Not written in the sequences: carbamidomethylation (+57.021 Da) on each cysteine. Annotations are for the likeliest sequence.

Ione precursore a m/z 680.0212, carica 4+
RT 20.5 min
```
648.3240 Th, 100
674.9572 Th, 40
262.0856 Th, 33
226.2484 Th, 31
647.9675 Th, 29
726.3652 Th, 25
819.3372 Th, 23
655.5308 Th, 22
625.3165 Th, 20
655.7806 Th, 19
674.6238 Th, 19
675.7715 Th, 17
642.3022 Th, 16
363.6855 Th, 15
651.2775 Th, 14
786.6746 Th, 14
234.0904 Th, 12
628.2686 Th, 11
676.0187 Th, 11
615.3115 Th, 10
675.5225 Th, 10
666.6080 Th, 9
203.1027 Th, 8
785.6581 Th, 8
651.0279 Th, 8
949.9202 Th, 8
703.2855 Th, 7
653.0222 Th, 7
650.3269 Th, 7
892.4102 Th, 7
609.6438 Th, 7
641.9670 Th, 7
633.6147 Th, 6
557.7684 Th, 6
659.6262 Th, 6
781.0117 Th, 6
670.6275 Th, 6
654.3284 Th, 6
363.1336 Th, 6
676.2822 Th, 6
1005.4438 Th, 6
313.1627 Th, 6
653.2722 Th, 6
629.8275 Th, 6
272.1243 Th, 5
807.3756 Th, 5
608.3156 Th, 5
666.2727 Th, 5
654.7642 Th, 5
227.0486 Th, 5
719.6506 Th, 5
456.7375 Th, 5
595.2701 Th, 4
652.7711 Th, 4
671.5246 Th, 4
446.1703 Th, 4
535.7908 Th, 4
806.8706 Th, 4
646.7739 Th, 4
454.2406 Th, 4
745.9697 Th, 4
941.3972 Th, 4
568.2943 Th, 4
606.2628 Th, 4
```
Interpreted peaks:
568.2943,y5
625.3165,y6 +G
313.1627,y6 2+
726.3652,y7 +T
363.6855,y7 2+
456.7375,y9 2+ +SV
557.7684,y11 2+ +SD
650.3269,y13 2+ +GK
941.3972,y18 2+
666.2727,y19 3+ +D
785.6581,y22 3+ +TEQ
819.3372,y23 3+ +T
654.7642,y24 4+ +C
262.0856,b2 +TC
363.1336,b3 +T
806.8706,y16-H3PO4 2+
892.4102,y18-H3PO4 2+
949.9202,y19-H3PO4 2+
446.1703,b4-H2O
234.0904,a2
655.5308,prec-H3PO4 4+
675.5225,prec-H2O 4+
675.7715,prec-NH3 4+
655.7806,prec-H3PO4 4+ isotope
666.6080,y19 3+ isotope
676.0187,prec-NH3 4+ isotope
807.3756,y16-H3PO4 2+ isotope
Match: TCTTEQDGNES[Phospho]DGKSDSVTGGAHQR [85%]; else something else [15%]
Precursor mass error: -4.1 ppm
Intensity explained: 41%
Bonds covered: 11 of 24
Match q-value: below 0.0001
Residues whose order the peaks leave open: T4-Q6, G8-D12, G13-K14, S15-D16, S17-V18, G21-R25

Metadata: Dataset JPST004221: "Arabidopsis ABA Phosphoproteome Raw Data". The sample was prepared from Arabidopsis thaliana. Recorded for this sample: strain: Col-0; genotype: wild type; material: root; treatment: abscisic acid (ABA); dose: 50 µM; time: 0 min; extract: phosphopeptide enrichment (HAMMOC). The proteins had been digested by trypsin. The fragmentation method was HCD, and the measurements were made on Q Exactive.